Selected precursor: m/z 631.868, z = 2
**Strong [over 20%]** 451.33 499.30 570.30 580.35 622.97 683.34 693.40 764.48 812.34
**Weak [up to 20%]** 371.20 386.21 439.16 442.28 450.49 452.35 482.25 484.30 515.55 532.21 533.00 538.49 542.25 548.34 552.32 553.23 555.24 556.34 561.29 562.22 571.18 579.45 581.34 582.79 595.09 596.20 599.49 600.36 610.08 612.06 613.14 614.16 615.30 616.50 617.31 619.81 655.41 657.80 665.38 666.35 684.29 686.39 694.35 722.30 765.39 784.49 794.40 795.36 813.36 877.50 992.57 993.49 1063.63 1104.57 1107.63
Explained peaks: 451.33 (y1 +K(tmtpro)); 580.35 (y2 +E); 693.40 (y3 +L); 764.48 (y4 +A); 877.50 (y5 +L); 992.57 (y6 +D); 1063.63 (y7 +A); 386.21 (b4); 499.30 (b5 +L); 570.30 (b6 +A); 683.34 (b7 +L); 812.34 (b8 +E); 482.25 (b5-17); 552.32 (b6-18); 553.23 (b6-17); 665.38 (b7-18); 666.35 (b7-17); 794.40 (b8-18); 542.25 (a6); 655.41 (a7); 622.97 (prec-18^2+); 452.35 (y1 iso1); 571.18 (b6 iso1); 581.34 (y2 iso1); 684.29 (b7 iso1); 694.35 (y3 iso1); 765.39 (y4 iso1); 813.36 (b8 iso1); 993.49 (y6 iso1)
Likeliest peptide: AQADLALEK(tmtpro), 99%
PTMs: a TMTpro tag on K9 | Calculated monoisotopic mass: 1261.7203 Da | Intensity explained: 80% | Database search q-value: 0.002 | Species: Homo sapiens | Precursor neutral mass: 1261.721 Da | Order not fixed by the main ion series: A1-Q2

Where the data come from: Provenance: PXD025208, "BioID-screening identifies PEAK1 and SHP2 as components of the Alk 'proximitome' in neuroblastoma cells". Species: Homo sapiens. Recorded for this sample: strain: neuroblastoma cell line expressing inducible ALK-BirA*; material: cells; extract: streptavidin pull-down of biotinylated proteins. Peptides were produced with trypsin as the protease. Fragmentation by CID; spectra measured on Orbitrap Fusion Lumos. Fragment tolerance: 0.5 m/z.